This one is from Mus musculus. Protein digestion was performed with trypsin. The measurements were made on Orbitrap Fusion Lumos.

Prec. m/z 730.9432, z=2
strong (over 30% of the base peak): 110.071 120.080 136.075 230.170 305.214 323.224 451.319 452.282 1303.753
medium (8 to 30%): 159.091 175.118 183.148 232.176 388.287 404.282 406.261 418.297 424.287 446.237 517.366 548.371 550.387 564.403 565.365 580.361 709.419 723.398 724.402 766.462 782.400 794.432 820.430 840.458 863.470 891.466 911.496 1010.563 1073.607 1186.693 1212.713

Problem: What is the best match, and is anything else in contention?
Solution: (+304.21)-FLGSMAVK(+304.21)
Confidence in the match: confident

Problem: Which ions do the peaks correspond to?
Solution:
120.080 → immonium F
305.214 → whole tag
424.287 → a1
451.319 → y1
452.282 → b1
550.387 → y2
565.365 → b2
709.419 → b4
840.458 → b5
911.496 → b6
1010.563 → b7

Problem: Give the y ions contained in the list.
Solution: y1 and y2.

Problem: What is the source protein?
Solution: DCC-interacting protein 13-beta (Appl2, Q8K3G9), residues 496 to 503.

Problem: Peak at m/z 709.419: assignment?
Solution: For m/z 709.419, the assignment is b4: the first 4 residues (FLGS), charge 1+.

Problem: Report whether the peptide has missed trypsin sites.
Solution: No.